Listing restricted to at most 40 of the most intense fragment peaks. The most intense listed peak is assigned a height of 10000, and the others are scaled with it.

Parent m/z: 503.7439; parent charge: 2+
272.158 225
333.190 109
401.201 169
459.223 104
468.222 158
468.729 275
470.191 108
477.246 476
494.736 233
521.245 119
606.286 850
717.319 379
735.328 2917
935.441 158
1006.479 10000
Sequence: AK[+72.0211]EEGSWK - probable
Calculated monoisotopic mass: 1005.4767 Da; Mass error: -3.5 ppm; Matched intensity: 97%; Bond coverage: 5 of 7; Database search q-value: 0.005; Protein match: Sodium/potassium-transporting ATPase subunit beta-1 (Atp1b1, P14094); Position in protein: 6-13; Taxon: Mus musculus; Order not shown by the fragments: G5-S6, W7-K8
Peak identities: {"y2": 333.190, "y4": 477.246, "y5": 606.286, "y6": 735.328, "y7": 935.441, "y7++": 468.222, "b2": 272.158, "b3": 401.201, "y6-H2O": 717.319, "y7-H2O++": 459.223, "precursor-H2O++": 494.736, "precursor": 1006.479}

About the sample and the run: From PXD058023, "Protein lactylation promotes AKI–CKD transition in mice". The sample under study is from Mus musculus. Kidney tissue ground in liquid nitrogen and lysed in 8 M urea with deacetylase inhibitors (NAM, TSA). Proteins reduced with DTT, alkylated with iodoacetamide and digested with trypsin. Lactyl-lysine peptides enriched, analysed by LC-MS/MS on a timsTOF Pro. The protease used was trypsin. The spectra were recorded on timsTOF Pro. These are deconvoluted peaks, so an ion of higher charge, the precursor included, can appear at its 1+ m/z.